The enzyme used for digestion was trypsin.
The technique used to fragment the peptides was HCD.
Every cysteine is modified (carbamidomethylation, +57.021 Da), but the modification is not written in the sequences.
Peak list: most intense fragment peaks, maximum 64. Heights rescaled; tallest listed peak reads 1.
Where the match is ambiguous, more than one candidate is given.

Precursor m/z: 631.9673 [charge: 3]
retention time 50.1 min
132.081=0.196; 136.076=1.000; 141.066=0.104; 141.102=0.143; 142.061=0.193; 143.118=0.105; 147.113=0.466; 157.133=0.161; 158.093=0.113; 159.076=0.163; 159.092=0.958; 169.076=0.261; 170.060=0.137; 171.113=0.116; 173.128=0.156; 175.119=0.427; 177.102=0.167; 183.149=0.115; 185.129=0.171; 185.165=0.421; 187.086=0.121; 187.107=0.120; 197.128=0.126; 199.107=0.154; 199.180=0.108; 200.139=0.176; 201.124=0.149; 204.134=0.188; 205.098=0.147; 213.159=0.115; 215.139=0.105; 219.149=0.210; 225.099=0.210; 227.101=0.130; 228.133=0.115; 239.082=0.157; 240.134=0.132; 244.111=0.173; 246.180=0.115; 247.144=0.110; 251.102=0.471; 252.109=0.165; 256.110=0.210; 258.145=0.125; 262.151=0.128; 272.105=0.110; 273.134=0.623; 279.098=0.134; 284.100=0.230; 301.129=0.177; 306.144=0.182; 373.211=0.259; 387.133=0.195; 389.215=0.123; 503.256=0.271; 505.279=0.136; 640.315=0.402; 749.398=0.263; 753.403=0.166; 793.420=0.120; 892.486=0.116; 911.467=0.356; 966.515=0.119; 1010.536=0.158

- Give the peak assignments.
  immonium Y = 136.076 | immonium W = 159.092 | a2 = 273.134 | y1 = 147.113 | y6 = 640.315 | y9 = 911.467 | y5 = 503.256 | b2-NH3 = 284.100 | y2 = 204.134 | internal-TGF = 306.144 | b2 = 301.129 | y7 = 753.403 | y10 = 1010.536 | internal-VSA-H2O = 240.134 | internal-VSA = 258.145 | y4 = 389.215 | y2-NH3 = 187.107

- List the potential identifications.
  NWDYTGFVSAIHNGQGK (prob. 98%)

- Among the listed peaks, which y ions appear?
  y1, y2, y4, y5, y6, y7, y9 and y10.